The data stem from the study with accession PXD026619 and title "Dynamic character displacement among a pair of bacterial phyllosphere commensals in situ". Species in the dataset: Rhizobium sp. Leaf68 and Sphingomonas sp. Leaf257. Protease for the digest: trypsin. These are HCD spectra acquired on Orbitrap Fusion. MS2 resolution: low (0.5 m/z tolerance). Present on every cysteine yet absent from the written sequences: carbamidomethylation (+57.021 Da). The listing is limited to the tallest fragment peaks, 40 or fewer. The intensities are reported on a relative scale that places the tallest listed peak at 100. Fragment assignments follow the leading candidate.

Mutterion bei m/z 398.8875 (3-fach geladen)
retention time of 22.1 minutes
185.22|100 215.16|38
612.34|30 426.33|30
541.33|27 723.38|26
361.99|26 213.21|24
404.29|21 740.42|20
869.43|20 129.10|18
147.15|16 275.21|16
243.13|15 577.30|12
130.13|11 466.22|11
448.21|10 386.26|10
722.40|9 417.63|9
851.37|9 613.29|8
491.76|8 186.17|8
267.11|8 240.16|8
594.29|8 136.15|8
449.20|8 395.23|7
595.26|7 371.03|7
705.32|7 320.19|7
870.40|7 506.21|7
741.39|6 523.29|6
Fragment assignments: 129.10: y1-H2O, 147.15: y1, 185.22: a2, 213.21: b2, 275.21: y3, 371.03: y7++, 386.26: y4-H2O, 404.29: y4, 426.33: y8-H2O++, 491.76: y9++, 523.29: y5-H2O, 541.33: y5 or y10++, 594.29: y6-H2O, 612.34: y6, 613.29: y6 isotope, 722.40: y7-H2O, 723.38: y7-NH3, 740.42: y7, 741.39: y7 isotope, 869.43: y8, 870.40: y8 isotope
Shortlist:
#1 IVLEQAHEGAK (confidence 99%)
Chemical formula: C52H87N15O17; Bonds covered: 7 of 10; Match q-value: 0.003; Residues the ladder does not order: I1-V2, A6-H7, G9-A10